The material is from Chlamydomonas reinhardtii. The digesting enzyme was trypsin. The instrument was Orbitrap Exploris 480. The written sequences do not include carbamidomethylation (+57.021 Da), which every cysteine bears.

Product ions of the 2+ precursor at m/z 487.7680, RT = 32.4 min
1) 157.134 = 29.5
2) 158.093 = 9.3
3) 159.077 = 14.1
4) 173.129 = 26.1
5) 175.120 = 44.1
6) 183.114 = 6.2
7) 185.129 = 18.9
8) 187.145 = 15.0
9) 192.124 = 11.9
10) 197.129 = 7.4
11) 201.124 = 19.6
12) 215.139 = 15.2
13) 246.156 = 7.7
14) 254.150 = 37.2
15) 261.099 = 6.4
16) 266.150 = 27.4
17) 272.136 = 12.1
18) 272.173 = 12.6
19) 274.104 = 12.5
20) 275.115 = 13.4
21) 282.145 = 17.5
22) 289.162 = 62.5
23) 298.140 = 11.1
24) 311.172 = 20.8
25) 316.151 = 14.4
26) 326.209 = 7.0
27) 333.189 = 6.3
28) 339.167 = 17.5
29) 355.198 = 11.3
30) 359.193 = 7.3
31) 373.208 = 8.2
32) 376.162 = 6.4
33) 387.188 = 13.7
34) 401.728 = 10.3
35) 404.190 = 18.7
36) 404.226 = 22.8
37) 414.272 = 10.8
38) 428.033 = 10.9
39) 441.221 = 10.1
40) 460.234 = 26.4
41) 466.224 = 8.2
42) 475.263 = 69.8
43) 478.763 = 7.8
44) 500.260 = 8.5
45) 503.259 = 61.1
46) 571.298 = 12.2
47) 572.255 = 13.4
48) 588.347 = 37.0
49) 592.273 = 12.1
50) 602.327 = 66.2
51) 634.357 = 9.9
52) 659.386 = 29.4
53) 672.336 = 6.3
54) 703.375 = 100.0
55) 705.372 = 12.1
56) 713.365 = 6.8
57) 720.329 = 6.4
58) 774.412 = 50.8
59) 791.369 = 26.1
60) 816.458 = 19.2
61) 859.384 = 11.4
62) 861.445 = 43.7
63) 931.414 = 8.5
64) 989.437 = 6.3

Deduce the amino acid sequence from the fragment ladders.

Precursor at m/z 487.7680 and 2+, hence neutral mass 973.521 Da.

With water plus a proton (19.018) as the starting point, the y ladder from the C-terminus reads:
y1 175.120: +156.102 = R
y2 246.156: +71.036 = A
y3 333.189: +87.033 = S
y4 404.226: +71.037 = A
y5 475.263: +71.037 = A
y6 588.347: +113.084 = L/I
y7 659.386: +71.039 = A
y8 774.412: +115.026 = D
y9 861.445: +87.033 = S
The whole peptide (MH+) lies 113.08 above the last y ion, matching L/I

b series, reading in from the N-terminus, initial value a proton (1.007):
b2 201.124: +200.117 = maybe L/I + S, or T + V; order not shown
b3 316.151: +115.027 = D
b4 387.188: +71.037 = A

The peptide in the match is LSDALAASAR, at 973.519 Da by calculation. The steps do not tell L from I, so the letters chosen there are not shown by the ladders.

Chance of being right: 0.99
Fragment matches:
158.09  y1-17
173.13  a2
175.12  y1
183.11  b2-18
201.12  b2
246.16  y2
274.10  internal-SDA
298.14  b3-18
316.15  b3
333.19  y3
359.19  a4
387.19  b4
404.23  y4
475.26  y5
478.76  precursor-18^2
588.35  y6
659.39  y7
774.41  y8
861.45  y9